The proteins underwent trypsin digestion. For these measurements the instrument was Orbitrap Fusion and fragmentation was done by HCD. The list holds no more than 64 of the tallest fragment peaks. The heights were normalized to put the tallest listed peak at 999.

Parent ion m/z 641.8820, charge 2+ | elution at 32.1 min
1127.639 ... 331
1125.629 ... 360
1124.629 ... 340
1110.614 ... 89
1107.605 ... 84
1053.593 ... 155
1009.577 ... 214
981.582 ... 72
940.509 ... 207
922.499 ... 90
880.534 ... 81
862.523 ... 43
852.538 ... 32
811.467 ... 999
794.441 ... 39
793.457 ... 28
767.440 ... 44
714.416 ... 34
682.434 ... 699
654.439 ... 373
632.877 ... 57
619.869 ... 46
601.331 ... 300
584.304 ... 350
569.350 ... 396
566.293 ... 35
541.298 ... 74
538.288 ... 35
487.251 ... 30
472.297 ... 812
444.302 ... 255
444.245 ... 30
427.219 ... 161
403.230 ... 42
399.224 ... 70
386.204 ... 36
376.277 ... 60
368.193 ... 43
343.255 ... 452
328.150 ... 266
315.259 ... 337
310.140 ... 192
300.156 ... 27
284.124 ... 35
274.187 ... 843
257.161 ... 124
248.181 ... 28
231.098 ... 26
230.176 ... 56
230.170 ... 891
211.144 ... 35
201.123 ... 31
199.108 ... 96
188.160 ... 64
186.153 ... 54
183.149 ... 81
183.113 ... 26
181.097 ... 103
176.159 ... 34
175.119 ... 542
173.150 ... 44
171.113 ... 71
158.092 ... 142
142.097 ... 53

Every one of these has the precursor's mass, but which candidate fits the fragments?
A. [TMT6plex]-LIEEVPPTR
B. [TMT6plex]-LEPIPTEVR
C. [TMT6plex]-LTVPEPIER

[TMT6plex]-LEPIPTEVR, listed as B.

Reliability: 99%
Peak annotations: 158.092 y1-NH3+, 171.113 internal PT-CO, 175.119 y1+, 181.097 internal PT-H2O, 183.149 internal PI-CO, 199.108 internal PT, 211.144 internal PI, 230.170 tag ion, 231.098 internal TE, 257.161 y2-NH3+, 274.187 y2+, 310.140 internal PTE-H2O, 315.259 a1+, 328.150 internal PTE, 343.255 b1+, 386.204 y3-NH3+, 403.230 y3+, 427.219 internal PTEV, 444.302 a2+, 472.297 b2+, 487.251 y4-NH3+, 538.288 internal PIPTE, 569.350 b3+, 584.304 y5-NH3+, 601.331 y5+, 632.877 precursor-H2O++, 654.439 a4+, 682.434 b4+, 714.416 y6+, 793.457 y7-H2O+, 794.441 y7-NH3+, 811.467 y7+, 852.538 a6+, 862.523 b6-H2O+, 880.534 b6+, 922.499 y8-H2O+, 940.509 y8+, 981.582 a7+, 1009.577 b7+